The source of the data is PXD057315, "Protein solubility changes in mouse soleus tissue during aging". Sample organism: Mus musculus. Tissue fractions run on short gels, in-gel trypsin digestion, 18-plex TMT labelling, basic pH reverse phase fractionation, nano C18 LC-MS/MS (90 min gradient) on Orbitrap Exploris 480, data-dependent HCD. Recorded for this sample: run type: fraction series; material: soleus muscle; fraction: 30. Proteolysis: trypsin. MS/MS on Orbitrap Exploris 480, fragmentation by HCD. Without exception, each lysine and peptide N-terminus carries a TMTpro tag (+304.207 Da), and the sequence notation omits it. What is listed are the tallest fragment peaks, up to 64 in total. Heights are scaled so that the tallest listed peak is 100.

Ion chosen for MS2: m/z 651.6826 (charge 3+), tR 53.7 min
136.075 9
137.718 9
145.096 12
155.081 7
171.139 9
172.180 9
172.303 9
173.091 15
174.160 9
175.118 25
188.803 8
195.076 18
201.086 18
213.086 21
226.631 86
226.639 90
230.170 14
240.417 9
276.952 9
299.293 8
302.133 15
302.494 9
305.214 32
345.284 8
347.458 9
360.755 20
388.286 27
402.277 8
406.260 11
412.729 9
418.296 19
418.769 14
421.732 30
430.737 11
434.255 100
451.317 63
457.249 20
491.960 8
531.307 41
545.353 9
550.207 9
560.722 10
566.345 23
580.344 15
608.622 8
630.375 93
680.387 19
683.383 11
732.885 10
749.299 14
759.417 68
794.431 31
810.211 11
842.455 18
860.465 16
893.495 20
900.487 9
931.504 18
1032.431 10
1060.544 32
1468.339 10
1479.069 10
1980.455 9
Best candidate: EPVETAEVNNDK 0.99
Formula: C71[13C]14H139N17[15N]4O30
Explained intensity: 49%
Backbone bonds with an ion: 11 of 11
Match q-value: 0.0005
Source protein: Anamorsin (Ciapin1, Q8WTY4)
Residues: 97-108
Taxon: Mus musculus
Observed mass: 1952.026 Da
Order not fixed by the main ion series: none
What each peak is: y1 +K at 451.317 | y2 +D at 566.345 | y3 +N at 680.387 | y4 +N at 794.431 | y5 +V at 893.495 | b1 +E at 434.255 | b2 +P at 531.307 | b3 +V at 630.375 | b4 +E at 759.417 | b5 +T at 860.465 | b6 +A at 931.504 | b7 +E at 1060.544 | b5-H2O at 842.455 | a1 at 406.260 | int TA-CO at 145.096 | int TA-H2O at 155.081 | int TA at 173.091 | int AE at 201.086 | int ETA at 302.133 | tag ion at 305.214